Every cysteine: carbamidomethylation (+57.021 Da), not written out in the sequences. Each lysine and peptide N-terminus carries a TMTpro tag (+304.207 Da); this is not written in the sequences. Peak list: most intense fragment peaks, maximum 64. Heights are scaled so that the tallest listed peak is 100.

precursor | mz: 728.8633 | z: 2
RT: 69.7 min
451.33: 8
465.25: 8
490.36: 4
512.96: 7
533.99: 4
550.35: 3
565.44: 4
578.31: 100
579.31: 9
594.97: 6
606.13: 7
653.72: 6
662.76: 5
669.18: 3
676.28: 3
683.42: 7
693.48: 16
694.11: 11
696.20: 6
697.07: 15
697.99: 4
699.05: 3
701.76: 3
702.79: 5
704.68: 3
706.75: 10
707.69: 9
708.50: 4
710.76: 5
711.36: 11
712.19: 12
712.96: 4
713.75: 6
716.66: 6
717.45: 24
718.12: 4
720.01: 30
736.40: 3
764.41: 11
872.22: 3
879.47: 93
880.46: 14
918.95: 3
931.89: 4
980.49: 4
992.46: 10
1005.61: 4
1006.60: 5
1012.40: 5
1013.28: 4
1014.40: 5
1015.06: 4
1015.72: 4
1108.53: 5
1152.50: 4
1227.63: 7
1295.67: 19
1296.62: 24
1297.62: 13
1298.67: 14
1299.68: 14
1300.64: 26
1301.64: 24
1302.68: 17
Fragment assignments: 693.48 y6 | 992.46 y8 +LW | 465.25 b1 +C | 764.41 b3 +LW | 980.49 b5 +DT | 1108.53 b6 +Q | 676.28 y6-NH3 | 550.35 a2 | 736.40 a3 | 578.31 y5 or b2 | 879.47 y7 or b4 | 720.01 prec-H2O++
Possible peptides: {"CLWDTQSSR": "98%"}
Modifications: only the fixed ones
Elemental formula: C55[13C]7H98N16[15N]2O20S
Monoisotopic mass: 1455.7101 Da
Error: +1.3 ppm
Share of listed intensity explained: 40%
Backbone bonds with an ion: 4 of 8
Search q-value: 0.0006
From protein: Attractin (Atrn, Q99J86)
Taxon: Rattus norvegicus

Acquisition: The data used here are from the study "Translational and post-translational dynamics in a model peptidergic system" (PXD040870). The sample derives from Rattus norvegicus. Sample details: strain: Sprague Dawley; material: supraoptic nucleus (neuronal cell bodies); group: treatments mixed within TMT plex: control and 48 h water deprivation; fraction: 13. Protein digestion was performed with trypsin. The instrument in this experiment was Orbitrap Fusion Lumos; ions were fragmented by CID. Fragment m/z values are accurate only to about 0.5.